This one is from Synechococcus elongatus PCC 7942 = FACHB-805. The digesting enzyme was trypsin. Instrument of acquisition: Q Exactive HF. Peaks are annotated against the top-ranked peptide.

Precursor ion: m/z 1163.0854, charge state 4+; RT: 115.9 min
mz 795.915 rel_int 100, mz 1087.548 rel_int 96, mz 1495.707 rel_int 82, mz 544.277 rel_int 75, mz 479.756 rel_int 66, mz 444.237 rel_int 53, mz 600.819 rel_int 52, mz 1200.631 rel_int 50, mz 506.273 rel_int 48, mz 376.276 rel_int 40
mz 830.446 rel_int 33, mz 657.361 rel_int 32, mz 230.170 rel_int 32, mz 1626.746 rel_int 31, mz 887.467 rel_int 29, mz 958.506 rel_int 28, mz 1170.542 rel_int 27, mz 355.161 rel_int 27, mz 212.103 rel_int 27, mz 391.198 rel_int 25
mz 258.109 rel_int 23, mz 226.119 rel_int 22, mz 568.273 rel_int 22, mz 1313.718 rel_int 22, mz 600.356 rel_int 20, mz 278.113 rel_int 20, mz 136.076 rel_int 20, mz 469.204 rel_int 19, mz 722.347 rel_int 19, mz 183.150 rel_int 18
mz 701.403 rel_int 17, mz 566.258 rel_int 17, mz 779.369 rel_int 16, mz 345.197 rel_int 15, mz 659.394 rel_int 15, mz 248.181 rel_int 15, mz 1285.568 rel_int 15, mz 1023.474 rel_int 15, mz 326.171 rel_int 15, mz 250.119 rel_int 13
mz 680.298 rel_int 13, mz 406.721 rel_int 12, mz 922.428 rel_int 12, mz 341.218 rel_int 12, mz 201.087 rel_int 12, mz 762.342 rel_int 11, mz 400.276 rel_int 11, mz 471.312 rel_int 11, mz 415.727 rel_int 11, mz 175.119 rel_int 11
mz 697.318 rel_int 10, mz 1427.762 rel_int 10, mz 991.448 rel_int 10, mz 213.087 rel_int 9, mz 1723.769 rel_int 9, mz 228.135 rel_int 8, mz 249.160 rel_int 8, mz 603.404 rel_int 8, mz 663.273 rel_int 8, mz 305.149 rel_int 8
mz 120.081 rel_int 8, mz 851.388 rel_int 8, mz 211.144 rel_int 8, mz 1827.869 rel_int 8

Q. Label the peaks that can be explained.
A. y(4) (506.273), y(6) (722.347), y(7) (851.388), y(8) (922.428), y(9) (1023.474), y(10) (1170.542), y(11) (1285.568), y(13) (1495.707), y(14) (1626.746), b(2) (400.276), b(3) (471.312), b(4) (600.356), b(5) (701.403), b(6) (830.446), b(7) (887.467), b(8) (958.506), b(9) (1087.548), b(10) (1200.631), b(11) (1313.718), b(12) (1427.762), int EGA (258.109), int PID (326.171), int LIN (341.218), int PQE (355.161), int INY (391.198), int NPQE (469.204), int PNPQE (566.258), int PQENV (568.273), int PNPQEN (680.298), int PQENVE (697.318), Imm-F (120.081), Imm-Y (136.076), tag ion (230.170)

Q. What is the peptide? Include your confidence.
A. (+229.16)-AVAETEGAELINYIVIPNPQENVETVMPIDFTAESEPFRS (99%)

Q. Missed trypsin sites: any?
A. The sequence shows 1: after R39.